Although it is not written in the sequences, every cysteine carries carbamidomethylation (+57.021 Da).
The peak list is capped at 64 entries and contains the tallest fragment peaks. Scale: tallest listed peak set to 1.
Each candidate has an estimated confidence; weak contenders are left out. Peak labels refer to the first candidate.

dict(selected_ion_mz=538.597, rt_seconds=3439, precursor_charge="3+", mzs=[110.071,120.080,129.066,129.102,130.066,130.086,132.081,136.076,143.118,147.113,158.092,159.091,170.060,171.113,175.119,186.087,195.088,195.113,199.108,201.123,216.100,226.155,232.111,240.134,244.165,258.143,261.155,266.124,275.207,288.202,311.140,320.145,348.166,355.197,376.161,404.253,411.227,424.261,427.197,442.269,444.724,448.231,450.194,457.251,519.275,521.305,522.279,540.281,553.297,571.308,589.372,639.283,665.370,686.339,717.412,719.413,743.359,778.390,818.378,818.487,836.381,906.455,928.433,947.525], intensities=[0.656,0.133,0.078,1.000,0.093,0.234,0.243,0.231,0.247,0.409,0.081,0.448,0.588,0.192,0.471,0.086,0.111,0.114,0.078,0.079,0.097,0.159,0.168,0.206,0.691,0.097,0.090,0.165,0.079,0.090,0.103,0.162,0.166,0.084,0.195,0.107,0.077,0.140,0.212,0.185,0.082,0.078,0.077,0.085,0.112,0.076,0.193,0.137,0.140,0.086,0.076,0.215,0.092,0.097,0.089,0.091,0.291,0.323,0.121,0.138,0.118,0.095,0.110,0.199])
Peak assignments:
129.10 → y1-H2O
130.09 → y1-NH3
147.11 → y1
159.09 → immonium W
226.16 → y2-H2O
244.17 → y2
424.26 → y4-H2O
427.20 → b3-NH3
442.27 → y4
540.28 → b4-NH3
553.30 → y5-H2O
571.31 → y5
686.34 → b5
743.36 → b6
928.43 → y9
Candidate: WEKLEGQGDEPTPK
Match confidence: 90%
Lower-ranked matches: none in contention
Molecular formula: C71H108N18O25
Calculated mass: 1612.7733 Da
Matched intensity: 36%
Cleavages seen: 6 of 13
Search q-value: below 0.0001
Protein match: Protein SGT1 homolog (Sugt1, Q9CX34)
Measured neutral mass: 1612.769 Da

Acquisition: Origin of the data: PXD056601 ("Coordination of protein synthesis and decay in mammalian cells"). Organism(s): Mus musculus. FASP digestion (TCEP reduction, iodoacetamide alkylation, trypsin/LysC), C18 StageTip desalting; nanoLC on 50 cm C18 column, 150 min gradient, Orbitrap Exploris 480, data-dependent HCD acquisition, label-free quantification. The protease used was trypsin. How were the spectra acquired? On Orbitrap Exploris 480, using HCD.